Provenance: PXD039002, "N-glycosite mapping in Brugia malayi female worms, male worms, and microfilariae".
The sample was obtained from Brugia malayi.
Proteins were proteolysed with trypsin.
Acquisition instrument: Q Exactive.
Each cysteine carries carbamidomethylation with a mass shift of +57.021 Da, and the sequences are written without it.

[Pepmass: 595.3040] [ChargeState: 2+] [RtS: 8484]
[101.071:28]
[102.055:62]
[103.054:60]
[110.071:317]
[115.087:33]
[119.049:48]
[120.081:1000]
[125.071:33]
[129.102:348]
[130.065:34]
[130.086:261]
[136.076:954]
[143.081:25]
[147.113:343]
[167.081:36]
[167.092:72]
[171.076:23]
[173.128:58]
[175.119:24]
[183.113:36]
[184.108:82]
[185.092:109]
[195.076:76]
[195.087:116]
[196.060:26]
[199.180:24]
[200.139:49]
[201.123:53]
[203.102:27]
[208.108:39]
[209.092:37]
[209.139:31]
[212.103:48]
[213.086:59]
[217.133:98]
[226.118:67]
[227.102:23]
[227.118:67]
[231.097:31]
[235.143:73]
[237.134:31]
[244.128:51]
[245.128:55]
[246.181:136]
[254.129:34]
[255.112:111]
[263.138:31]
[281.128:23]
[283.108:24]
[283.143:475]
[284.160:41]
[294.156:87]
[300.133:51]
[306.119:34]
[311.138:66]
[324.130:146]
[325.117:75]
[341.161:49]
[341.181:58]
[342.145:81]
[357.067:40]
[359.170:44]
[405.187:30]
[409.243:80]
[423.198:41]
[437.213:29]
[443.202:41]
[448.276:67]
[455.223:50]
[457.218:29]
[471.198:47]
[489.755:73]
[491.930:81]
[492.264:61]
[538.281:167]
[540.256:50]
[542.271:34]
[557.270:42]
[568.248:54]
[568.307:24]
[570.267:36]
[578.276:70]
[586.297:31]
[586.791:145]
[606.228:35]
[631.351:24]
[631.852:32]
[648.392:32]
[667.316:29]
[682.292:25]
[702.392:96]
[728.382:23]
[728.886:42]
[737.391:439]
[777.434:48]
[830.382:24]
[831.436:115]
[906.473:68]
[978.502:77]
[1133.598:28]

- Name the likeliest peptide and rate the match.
  1) NPFEGHVYVK, high

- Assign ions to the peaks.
  120.081: F immonium | 136.076: Y immonium | 129.102: y1-H2O | 147.113: y1 | 110.071: H immonium | 130.086: y1-NH3 | 538.281: y9^2+ | 324.130: internal EGH | 586.791: parent-NH3^2+ | 246.181: y2 | 195.087: internal GH | 831.436: y7 | 217.133: internal PF-CO | 702.392: y6 | 294.156: internal GHV | 184.108: a2 | 342.145: b3-NH3 | 409.243: y3 | 978.502: y8 | 195.076: b2-NH3 | 235.143: internal VY-CO | 489.755: y8^2+ | 167.092: internal GH-CO | 102.055: E immonium | 245.128: internal PF | 568.248: internal PFEGH | 341.161: b3-H2O | 212.103: b2 | 471.198: internal FEGH | 359.170: b3 | 423.198: internal EGHV | 306.119: internal EGH-H2O | 209.139: internal HV-CO | 263.138: internal VY | 586.297: parent-H2O^2+ | 237.134: internal HV | 667.316: internal PFEGHV | 457.218: internal GHVY | 682.292: b6

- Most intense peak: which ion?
  Ion F immonium is the peak at m/z 120.081: the immonium ion of phenylalanine.

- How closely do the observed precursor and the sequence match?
  Computed m/z 595.3037, giving +0.6 ppm error.